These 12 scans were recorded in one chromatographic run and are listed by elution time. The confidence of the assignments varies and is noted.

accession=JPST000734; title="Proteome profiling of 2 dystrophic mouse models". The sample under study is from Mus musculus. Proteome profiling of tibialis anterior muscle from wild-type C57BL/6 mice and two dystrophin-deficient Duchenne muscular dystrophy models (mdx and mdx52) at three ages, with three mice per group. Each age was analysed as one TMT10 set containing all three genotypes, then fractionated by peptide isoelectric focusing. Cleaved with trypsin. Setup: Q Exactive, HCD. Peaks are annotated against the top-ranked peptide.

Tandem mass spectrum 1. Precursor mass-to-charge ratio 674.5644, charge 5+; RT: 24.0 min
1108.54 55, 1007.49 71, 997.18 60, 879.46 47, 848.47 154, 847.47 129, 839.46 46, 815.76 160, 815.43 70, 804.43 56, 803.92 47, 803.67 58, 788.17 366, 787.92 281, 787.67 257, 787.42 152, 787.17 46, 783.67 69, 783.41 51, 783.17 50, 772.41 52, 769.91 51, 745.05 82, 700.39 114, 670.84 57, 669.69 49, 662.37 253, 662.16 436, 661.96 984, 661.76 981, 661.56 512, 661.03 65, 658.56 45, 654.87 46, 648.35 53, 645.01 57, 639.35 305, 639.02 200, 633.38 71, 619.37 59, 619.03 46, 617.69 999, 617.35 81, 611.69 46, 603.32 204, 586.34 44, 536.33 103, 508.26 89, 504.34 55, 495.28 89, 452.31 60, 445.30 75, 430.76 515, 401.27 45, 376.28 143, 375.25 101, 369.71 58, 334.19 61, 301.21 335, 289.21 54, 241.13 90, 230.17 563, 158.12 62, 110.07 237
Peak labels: 661.96 parent-CH4SO^5 2nd isotope, 661.76 parent-CH4SO^5 isotope, 230.17 whole tag, 430.76 y5++, 661.56 parent-CH4SO^5, 662.16 parent-CH4SO^5 3rd isotope, 603.32 y8++, 376.28 y1, 495.28 y6++, 745.05 y15+++, 633.38 y3, 504.34 y2, 289.21 a1, 669.69 y13+++
Call: (tmt)-SM(ox)VNTK(tmt)PEK(tmt)AEEDSEEAREQK(tmt) with an M+1 precursor
Conf.: 0.75
Other contenders: (tmt)-SMVNTK(tmt)P(ox)EK(tmt)AEEDSEEAREQK(tmt) with an M+1 precursor (0.05)
The fragments leave the site open.

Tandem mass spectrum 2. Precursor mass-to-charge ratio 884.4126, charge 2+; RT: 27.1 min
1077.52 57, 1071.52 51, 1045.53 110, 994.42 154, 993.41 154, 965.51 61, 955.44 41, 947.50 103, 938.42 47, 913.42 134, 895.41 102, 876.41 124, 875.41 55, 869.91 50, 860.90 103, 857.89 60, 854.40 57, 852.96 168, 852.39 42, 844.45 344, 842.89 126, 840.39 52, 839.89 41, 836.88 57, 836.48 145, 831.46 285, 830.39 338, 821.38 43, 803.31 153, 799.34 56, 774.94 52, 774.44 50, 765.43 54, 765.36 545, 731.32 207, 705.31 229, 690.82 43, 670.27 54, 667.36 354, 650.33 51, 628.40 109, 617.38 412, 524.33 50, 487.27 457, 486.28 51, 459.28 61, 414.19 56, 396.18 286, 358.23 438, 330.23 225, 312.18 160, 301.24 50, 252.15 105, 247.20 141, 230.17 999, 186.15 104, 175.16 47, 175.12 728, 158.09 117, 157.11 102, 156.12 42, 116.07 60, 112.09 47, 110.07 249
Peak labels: 230.17 whole tag, 175.12 y1, 487.27 b2, 358.23 b1, 110.07 immonium H, 330.23 a1, 312.18 y2, 803.31 b4, 836.48 y8, 158.09 y1-NH3, 947.50 y9-H2O, 157.11 y1-H2O, 459.28 a2, 965.51 y9, 875.41 parent-H2O++, 765.43 y7, 650.33 b3, 524.33 y4, 112.09 immonium R-NH3
Call: (tmt)-QEYDEAGPSIVHR, carrying a calcium ion in place of two protons (+37.947 Da) at an undetermined site
Conf.: 0.90
Other contenders: none in contention

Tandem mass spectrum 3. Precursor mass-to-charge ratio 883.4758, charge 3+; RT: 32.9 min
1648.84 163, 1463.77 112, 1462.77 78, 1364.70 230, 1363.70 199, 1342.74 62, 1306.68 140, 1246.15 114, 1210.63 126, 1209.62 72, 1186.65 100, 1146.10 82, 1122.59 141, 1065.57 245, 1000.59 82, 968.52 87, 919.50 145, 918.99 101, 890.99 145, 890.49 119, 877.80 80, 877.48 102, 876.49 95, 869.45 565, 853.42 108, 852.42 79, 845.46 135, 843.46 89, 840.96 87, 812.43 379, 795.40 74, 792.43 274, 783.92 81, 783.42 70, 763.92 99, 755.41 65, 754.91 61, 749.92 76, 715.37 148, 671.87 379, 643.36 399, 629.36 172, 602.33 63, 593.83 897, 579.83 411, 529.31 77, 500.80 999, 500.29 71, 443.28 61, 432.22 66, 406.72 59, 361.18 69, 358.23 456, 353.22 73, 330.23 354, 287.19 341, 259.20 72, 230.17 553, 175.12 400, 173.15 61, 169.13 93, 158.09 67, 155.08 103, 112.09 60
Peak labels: 500.80 b6++, 593.83 b8++, 869.45 y9, 230.17 whole tag, 358.23 b2, 175.12 y1, 643.36 b9++, 812.43 y8, 671.87 b10++, 330.23 a2, 287.19 b1, 792.43 b13++, 1065.57 y11, 1364.70 y15 isotope, 1363.70 y15, 1648.84 y18, 715.37 y7, 890.99 b15++ isotope, 919.50 b16++ isotope, 1122.59 y12, 1306.68 y14, 890.49 b15++, 1463.77 y16 isotope, 155.08 internal-GP, 918.99 b16++, 1186.65 b8, 763.92 b12++, 840.96 b14++, 968.52 y10, 1146.10 y22++, 1000.59 b6, 783.92 b13-H2O++ isotope, 877.80 parent-NH3+++, 852.42 y9-NH3, 1462.77 y16, 529.31 b7++, 795.40 y8-NH3, 259.20 a1, 1209.62 y13, 783.42 b13-H2O++, 361.18 y3, 158.09 y1-NH3, 432.22 y4, 755.41 b12-H2O++ isotope, 602.33 y6, 1342.74 b10, 443.28 b5++, 754.91 b12-H2O++, 112.09 immonium R-NH3, 406.72 y8++
Call: (tmt)-GAP(ox)GK(tmt)DGEVGPSGPVGPP(ox)GLAGER
Conf.: 0.75
Other contenders: none in contention

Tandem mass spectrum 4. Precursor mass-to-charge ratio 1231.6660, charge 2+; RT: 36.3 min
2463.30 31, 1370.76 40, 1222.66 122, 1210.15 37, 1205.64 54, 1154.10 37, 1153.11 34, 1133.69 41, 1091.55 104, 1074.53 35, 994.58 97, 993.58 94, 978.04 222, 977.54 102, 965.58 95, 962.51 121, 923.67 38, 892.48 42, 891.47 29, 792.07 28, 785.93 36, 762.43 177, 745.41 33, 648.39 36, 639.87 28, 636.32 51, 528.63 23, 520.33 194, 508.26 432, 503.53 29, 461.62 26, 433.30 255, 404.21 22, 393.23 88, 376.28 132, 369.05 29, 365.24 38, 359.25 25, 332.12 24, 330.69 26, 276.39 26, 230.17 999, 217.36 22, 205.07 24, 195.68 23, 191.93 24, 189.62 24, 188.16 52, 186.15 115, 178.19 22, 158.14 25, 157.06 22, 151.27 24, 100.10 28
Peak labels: 230.17 whole tag, 508.26 b2, 433.30 y2, 978.04 y14++ isotope, 520.33 y3, 762.43 y5, 376.28 y1, 1222.66 parent-NH3++, 962.51 y7, 1091.55 y8, 977.54 y14++, 994.58 b5 isotope, 965.58 a5, 993.58 b5, 393.23 b1, 636.32 b4, 892.48 y6 isotope, 365.24 a1, 648.39 y4, 785.93 b10++, 1074.53 y8-NH3, 745.41 y5-NH3, 891.47 y6, 359.25 y1-NH3
Call: (tmt)-YDAGK(tmt)YTIEAENQSGK(tmt) with an M+1 precursor
Conf.: 0.99
Other contenders: none in contention
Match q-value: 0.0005
Organism: Mus musculus

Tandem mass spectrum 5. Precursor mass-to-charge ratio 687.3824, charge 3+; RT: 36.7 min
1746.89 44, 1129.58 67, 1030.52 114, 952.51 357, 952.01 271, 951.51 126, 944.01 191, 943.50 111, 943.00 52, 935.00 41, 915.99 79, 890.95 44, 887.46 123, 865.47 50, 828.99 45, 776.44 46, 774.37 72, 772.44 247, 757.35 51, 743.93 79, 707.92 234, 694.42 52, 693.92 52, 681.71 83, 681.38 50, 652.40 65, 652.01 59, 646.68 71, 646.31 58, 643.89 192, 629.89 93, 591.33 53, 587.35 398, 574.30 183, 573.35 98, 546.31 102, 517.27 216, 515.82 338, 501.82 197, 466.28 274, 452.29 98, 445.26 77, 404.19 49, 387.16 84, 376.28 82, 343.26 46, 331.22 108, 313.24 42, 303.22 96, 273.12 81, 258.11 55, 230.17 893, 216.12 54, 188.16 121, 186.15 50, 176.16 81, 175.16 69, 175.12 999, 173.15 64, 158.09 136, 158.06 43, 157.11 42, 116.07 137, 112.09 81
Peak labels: 175.12 y1, 230.17 whole tag, 587.35 b6++, 515.82 b5++, 466.28 b4++, 772.44 b9++, 707.92 b8++, 517.27 y4, 643.89 b7++, 574.30 b3, 158.09 y1-NH3, 887.46 y7, 1030.52 y8, 331.22 b1, 546.31 a3, 303.22 a1, 387.16 y3-NH3, 681.71 parent-NH3+++, 112.09 immonium R-NH3, 273.12 y2-NH3, 743.93 y10++, 445.26 b2, 774.37 y6, 1129.58 y9, 646.31 y5, 258.11 internal-QE, 757.35 y6-NH3, 865.47 y12++, 681.38 parent-H2O+++, 404.19 y3, 828.99 b10++, 157.11 y1-H2O, 935.00 b12-NH3++
Call: (tmt)-TNEK(tmt)VE(me)LQELNDR
Conf.: 0.90
Other contenders: none in contention
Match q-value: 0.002

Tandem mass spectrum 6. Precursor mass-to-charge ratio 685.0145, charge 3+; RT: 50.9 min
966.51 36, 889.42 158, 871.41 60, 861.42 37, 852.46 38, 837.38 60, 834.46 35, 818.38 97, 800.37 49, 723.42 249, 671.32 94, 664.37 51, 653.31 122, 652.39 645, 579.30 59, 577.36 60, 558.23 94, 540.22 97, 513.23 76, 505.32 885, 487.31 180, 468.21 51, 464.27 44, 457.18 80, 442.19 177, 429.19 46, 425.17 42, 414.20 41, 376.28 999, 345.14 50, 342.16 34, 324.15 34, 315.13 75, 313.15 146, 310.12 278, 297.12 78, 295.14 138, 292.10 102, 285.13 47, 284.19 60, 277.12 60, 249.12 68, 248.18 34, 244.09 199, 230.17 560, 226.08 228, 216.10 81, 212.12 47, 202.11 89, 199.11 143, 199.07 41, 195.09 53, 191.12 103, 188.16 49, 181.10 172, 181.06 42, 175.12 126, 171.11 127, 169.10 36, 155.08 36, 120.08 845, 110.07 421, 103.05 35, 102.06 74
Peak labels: 376.28 y1, 505.32 y2, 120.08 immonium F, 652.39 y3, 230.17 whole tag, 110.07 immonium H, 310.12 b3, 723.42 y4, 226.08 internal-NE-H2O, 244.09 internal-NE, 487.31 y2-H2O, 442.19 internal-PTNE, 181.10 internal-PT-H2O, 889.42 b8, 313.15 internal-PTN, 199.11 internal-PT, 295.14 internal-PTN-H2O, 171.11 internal-PT-CO, 653.31 b6-H2O, 292.10 b3-H2O, 540.22 b5-H2O, 818.38 b7, 671.32 b6, 558.23 b5, 216.10 internal-TN, 457.18 b4, 297.12 internal-NEA-H2O, 513.23 internal-PTNEA, 315.13 internal-NEA, 102.06 immonium E, 249.12 internal-FT, 277.12 internal-FE, 871.41 b8-H2O, 195.09 internal-GH, 345.14 internal-TNE, 800.37 b7-H2O, 285.13 internal-HF, 429.19 a4, 852.46 y5, 861.42 a8, 169.10 internal-AP, 966.51 y6, 834.46 y5-H2O, 342.16 internal-GHF
Call: DGHFTLFAPTNEAFEK(tmt)
Conf.: 0.99
Other contenders: none in contention
Organism: Mus musculus

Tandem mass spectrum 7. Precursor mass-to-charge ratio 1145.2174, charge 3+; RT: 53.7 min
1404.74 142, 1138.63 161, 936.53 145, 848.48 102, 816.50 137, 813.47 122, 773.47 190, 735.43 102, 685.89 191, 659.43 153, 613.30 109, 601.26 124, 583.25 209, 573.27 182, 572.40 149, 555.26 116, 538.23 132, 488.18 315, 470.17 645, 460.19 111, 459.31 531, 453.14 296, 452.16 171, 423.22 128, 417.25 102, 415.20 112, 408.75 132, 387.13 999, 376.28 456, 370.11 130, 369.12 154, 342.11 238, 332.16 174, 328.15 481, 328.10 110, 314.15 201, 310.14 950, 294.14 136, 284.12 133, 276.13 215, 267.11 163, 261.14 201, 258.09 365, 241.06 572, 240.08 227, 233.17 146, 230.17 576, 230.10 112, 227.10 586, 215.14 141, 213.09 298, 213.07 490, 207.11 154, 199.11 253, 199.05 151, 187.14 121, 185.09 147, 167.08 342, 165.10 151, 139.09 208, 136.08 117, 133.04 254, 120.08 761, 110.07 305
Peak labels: 387.13 b3, 310.14 internal-PET-H2O, 120.08 immonium F, 470.17 b4-H2O, 230.17 whole tag, 459.31 y2-CH4SO, 328.15 internal-PET, 376.28 y1, 258.09 b2, 488.18 b4, 110.07 immonium H, 133.04 a1, 240.08 b2-H2O, 583.25 b5-H2O, 314.15 internal-PSF-H2O, 773.47 y5-CH4SO, 573.27 a5, 332.16 internal-PSF, 1138.63 y8-CH4SO, 369.12 b3-H2O, 659.43 y4-CH4SO, 572.40 y3-CH4SO, 936.53 y6-CH4SO, 1404.74 y10-CH4SO, 601.26 b5, 136.08 immonium Y, 230.10 a2, 460.19 a4
Call: C(cam)PETLFQPSFIGMESAGIHETTYNSIM(ox)K(tmt)
Conf.: 0.35
Other contenders: C(cam)PETLFQPSFIGM(ox)ESAGIHETTYNSIMK(tmt) (0.20)
The fragments leave the site open.

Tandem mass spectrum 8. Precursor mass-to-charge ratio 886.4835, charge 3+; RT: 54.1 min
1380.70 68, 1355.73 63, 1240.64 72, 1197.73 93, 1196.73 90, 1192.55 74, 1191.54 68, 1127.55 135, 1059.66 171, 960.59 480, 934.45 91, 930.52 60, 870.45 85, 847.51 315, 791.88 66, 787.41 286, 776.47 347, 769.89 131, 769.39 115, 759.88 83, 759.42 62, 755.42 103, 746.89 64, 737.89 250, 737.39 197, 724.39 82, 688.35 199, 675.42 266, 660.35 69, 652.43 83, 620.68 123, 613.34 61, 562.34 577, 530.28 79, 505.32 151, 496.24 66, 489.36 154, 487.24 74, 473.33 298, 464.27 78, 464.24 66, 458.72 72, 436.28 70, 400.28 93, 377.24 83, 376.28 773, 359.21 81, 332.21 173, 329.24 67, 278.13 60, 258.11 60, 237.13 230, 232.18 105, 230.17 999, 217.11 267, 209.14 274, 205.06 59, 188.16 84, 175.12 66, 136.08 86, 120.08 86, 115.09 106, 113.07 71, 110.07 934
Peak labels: 230.17 whole tag, 110.07 immonium H, 376.28 y1, 562.34 y3, 960.59 y7, 776.47 y5, 847.51 y6, 787.41 b6, 209.14 internal-HV-CO, 675.42 y4, 237.13 internal-HV, 688.35 b5, 1059.66 y8, 505.32 y2, 1127.55 b10-CH4SO, 1197.73 y9 isotope, 934.45 b7, 1196.73 y9, 870.45 b7-CH4SO, 359.21 b1, 530.28 b3, 1192.55 b10 isotope, 1240.64 b11-CH4SO, 660.35 a5, 1191.54 b10, 759.42 a6, 258.11 internal-GAE, 205.06 internal-M(ox)G
Call: (tmt)-EGNGTVM(ox)GAELRHVLATLGEK(tmt) with an M+1 precursor
Conf.: 0.90
Other contenders: none in contention
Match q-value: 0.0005
Organism: Mus musculus

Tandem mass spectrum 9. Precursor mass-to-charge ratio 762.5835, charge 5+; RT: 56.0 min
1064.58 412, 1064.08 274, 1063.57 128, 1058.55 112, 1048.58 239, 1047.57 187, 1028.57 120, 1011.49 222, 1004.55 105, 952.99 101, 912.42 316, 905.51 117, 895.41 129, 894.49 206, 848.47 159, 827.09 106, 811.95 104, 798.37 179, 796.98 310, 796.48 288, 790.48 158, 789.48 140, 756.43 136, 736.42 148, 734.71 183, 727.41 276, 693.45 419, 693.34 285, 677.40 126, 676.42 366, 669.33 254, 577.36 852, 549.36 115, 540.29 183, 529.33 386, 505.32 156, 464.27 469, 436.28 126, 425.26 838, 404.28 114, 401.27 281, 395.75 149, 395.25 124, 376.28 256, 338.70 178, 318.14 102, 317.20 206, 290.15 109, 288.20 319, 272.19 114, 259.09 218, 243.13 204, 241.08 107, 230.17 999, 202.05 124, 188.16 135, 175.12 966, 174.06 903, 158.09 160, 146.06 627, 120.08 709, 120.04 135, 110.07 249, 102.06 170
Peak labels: 230.17 whole tag, 175.12 y1, 425.26 y3, 120.08 immonium F, 288.20 y2, 912.42 y7, 669.33 y5, 110.07 immonium H, 1011.49 y8, 317.20 a1, 540.29 y4, 798.37 y6, 102.06 immonium E, 158.09 y1-NH3, 1058.55 y15++
Call: (tmt)-DWPDARGIWHNDN(deam)K(tmt)SFLVWVNEEDHLR with an M+1 precursor
Conf.: 0.55
Other contenders: (tmt)-DWPDARGIWHN(deam)DNK(tmt)SFLVWVNEEDHLR with an M+1 precursor (0.25); (tmt)-DWPDARGIWHNDNK(tmt)SFLVWVNEEDHLR with an M+2 precursor (0.05)
The 1 Da shift has two readings: isotope or deamidation.
Organism: Mus musculus

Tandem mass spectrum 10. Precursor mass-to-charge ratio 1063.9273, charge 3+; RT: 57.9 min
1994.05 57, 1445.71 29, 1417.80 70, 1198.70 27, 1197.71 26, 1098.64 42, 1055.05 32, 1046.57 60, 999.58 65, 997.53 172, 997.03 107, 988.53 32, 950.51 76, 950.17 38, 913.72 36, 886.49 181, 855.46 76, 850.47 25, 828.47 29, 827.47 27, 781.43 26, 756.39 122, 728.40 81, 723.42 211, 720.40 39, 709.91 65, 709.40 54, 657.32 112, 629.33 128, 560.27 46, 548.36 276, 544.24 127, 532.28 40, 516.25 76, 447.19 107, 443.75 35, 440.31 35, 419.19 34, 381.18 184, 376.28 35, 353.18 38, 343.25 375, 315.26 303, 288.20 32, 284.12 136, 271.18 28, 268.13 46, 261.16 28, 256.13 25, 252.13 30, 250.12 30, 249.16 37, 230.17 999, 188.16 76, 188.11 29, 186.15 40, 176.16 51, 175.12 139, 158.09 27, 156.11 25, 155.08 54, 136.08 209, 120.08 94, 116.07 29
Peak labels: 230.17 whole tag, 343.25 b1, 315.26 a1, 548.36 y4, 723.42 b5, 136.08 immonium Y, 381.18 internal-PPGE, 886.49 b6, 997.53 y15++ isotope, 175.12 y1, 284.12 internal-PGE, 544.24 internal-PPGEY, 657.32 internal-PPGEYI, 997.03 y15++, 447.19 internal-PGEY, 120.08 immonium F, 1417.80 y10, 709.91 y10++ isotope, 999.58 b7, 1046.57 y16++, 155.08 internal-PG, 709.40 y10++, 560.27 internal-PGEYI, 1098.64 b8, 720.40 y6, 440.31 b2, 288.20 y2, 988.53 y15-NH3++, 252.13 internal-PPG, 261.16 internal-FL, 271.18 y2-NH3, 1198.70 b9 isotope, 158.09 y1-NH3, 1197.71 b9
Call: (tmt)-LPPGEYIVVPSTFE(me)PNK(tmt)EGDFLLR
Conf.: 0.85
Other contenders: none in contention
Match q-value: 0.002
Organism: Mus musculus

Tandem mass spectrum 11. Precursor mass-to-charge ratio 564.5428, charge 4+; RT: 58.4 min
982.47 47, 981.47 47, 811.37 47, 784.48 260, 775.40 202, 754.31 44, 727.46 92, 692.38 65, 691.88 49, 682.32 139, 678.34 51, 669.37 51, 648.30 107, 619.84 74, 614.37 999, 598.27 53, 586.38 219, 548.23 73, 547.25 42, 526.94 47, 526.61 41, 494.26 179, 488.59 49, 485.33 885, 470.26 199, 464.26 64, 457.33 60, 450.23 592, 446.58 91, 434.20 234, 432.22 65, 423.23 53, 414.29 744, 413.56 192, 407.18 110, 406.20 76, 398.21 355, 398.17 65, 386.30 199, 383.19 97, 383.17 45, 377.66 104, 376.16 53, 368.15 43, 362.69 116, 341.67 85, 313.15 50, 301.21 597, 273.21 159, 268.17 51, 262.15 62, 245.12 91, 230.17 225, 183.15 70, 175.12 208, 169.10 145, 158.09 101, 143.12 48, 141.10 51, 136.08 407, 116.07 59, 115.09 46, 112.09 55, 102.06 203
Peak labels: 614.37 b4, 485.33 b3, 414.29 b2, 301.21 b1, 450.23 y4, 136.08 immonium Y, 784.48 b6, 230.17 whole tag, 586.38 a4, 175.12 y1, 102.06 immonium E, 775.40 y7, 386.30 a2, 273.21 a1, 169.10 internal-PA, 158.09 y1-NH3, 727.46 b5, 245.12 y2-NH3, 548.23 y5-NH3, 432.22 y4-H2O, 262.15 y2, 457.33 a3, 112.09 immonium R-NH3, 598.27 y11++, 141.10 internal-PA-CO, 268.17 internal-PAV, 678.34 y6, 547.25 y5-H2O
Call: (tmt)-AIAELGIYPAVDPLDSTSR with a calcium ion in place of two protons (+37.947 Da) (unlocalised)
Conf.: 0.90
Other contenders: none in contention
Organism: Mus musculus

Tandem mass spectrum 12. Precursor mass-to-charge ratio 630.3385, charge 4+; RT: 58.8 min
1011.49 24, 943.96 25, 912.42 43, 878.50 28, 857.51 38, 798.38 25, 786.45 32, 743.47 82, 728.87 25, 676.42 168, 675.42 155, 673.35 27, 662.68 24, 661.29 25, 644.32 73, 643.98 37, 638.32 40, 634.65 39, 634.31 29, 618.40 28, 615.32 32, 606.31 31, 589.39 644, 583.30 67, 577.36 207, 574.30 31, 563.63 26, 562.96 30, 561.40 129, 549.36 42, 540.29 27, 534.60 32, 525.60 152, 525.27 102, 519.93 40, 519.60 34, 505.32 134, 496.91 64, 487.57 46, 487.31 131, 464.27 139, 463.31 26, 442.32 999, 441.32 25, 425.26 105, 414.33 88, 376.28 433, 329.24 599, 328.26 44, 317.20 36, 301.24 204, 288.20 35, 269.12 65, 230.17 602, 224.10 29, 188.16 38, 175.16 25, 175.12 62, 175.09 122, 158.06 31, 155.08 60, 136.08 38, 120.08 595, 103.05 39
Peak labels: 442.32 b2, 589.39 b3, 230.17 whole tag, 329.24 b1, 120.08 immonium F, 376.28 y1, 301.24 a1, 675.42 y4, 505.32 y2, 487.31 y2-H2O, 561.40 a3, 414.33 a2, 743.47 b5, 583.30 y8-NH3++, 269.12 internal-PGN, 155.08 internal-PG, 857.51 b6, 136.08 immonium Y, 618.40 y3, 673.35 y9++, 728.87 y10-NH3++
Call: (tmt)-VLFPGNSTQYNILEGLEK(tmt) + a calcium ion in place of two protons (+37.947 Da) (site open)
Conf.: 0.90
Other contenders: none in contention
Organism: Mus musculus